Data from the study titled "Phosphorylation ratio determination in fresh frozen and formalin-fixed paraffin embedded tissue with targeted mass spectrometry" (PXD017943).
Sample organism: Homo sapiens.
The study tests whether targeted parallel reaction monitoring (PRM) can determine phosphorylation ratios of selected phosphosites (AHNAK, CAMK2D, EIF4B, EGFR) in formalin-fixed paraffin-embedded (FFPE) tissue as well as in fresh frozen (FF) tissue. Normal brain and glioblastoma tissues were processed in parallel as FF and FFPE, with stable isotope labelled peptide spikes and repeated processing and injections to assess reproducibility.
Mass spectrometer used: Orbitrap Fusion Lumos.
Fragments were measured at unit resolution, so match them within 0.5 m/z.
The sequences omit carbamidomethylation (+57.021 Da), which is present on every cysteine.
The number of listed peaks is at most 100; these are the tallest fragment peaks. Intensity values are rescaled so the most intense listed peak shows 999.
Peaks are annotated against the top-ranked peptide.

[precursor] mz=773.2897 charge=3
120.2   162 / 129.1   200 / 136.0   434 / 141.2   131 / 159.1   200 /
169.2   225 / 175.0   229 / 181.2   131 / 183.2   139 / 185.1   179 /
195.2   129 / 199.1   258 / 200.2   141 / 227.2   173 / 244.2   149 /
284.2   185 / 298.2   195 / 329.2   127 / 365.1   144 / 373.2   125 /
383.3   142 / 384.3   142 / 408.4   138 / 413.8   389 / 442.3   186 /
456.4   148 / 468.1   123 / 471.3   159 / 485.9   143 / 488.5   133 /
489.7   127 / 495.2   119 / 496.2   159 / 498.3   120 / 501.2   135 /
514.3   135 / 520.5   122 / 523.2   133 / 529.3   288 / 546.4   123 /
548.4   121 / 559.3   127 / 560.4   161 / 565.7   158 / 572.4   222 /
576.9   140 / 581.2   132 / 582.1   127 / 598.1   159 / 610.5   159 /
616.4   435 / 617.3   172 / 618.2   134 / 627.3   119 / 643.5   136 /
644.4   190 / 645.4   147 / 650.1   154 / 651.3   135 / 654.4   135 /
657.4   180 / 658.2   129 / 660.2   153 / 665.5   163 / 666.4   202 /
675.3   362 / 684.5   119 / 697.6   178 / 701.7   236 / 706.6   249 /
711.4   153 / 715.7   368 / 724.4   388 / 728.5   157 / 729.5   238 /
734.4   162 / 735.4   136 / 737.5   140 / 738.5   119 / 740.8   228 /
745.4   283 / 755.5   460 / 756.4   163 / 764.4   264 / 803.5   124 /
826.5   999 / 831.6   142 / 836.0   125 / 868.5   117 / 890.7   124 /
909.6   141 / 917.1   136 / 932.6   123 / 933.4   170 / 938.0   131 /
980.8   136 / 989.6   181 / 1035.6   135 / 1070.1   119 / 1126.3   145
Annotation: 826.5 y8; 616.4 y6; 136.0 imm Y; 413.8 y8++; 529.3 y5; 729.5 y7; 284.2 b5-H3PO4++; 989.6 y9; 617.3 y6 13C; 244.2 b2
Ranking:
1. SRS(ph)S(ph)SVGS(ph)S(ph)SSYPISPAVSR (prob. 25%)
2. SRS(ph)S(ph)SVGSS(ph)S(ph)SYPISPAVSR (prob. 15%)
3. S(ph)RSS(ph)SVGS(ph)S(ph)SSYPISPAVSR (prob. 10%)
4. S(ph)RS(ph)SSVGS(ph)S(ph)SSYPISPAVSR (prob. 5%)
5. anything else (prob. 45%)